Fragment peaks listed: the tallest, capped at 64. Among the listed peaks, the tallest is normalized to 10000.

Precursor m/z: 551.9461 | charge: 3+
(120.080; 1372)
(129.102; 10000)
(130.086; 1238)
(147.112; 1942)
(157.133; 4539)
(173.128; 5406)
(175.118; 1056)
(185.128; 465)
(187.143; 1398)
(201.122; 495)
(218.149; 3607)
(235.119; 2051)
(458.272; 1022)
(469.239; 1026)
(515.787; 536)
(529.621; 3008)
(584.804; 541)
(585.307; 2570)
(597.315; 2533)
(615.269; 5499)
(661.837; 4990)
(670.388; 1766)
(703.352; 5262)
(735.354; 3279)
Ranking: {"ALM(ox)EYDETLRGALR": 0.90}
Theoretical neutral mass: 1652.8192 Da | Precursor mass error: -1.7 ppm | Explained intensity: 36% | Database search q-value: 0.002 | Protein's organism: Pseudomonas putida | Measured neutral mass: 1652.816 Da | Order taken from the database: A1-L2, E7-L13
Marked peaks:
(120.080; 1372) "unassigned"
(129.102; 10000) "unassigned"
(130.086; 1238) "unassigned"
(147.112; 1942) "unassigned"
(157.133; 4539) "a(2)"
(173.128; 5406) "unassigned"
(175.118; 1056) "y(1)"
(185.128; 465) "b(2)"
(187.143; 1398) "unassigned"
(201.122; 495) "unassigned"
(218.149; 3607) "unassigned"
(235.119; 2051) "unassigned"
(458.272; 1022) "y(8)(2+)"
(469.239; 1026) "unassigned"
(515.787; 536) "y(9)(2+)"
(529.621; 3008) "unassigned"
(584.804; 541) "unassigned"
(585.307; 2570) "unassigned"
(597.315; 2533) "y(10)(2+)"
(615.269; 5499) "unassigned"
(661.837; 4990) "y(11)(2+)"
(670.388; 1766) "unassigned"
(703.352; 5262) "y(12)-CH4SO(2+)"
(735.354; 3279) "y(12)(2+)"

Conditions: Taxonomy: Pseudomonas putida KT2440. Experimental condition: strain: PaW85 (KT2440 isogenic); material: whole cells; genotype: rluA deletion; medium: M9 glucose + casamino acids; time: mid-log phase. Digestion enzyme: trypsin. MS used: LTQ Orbitrap XL.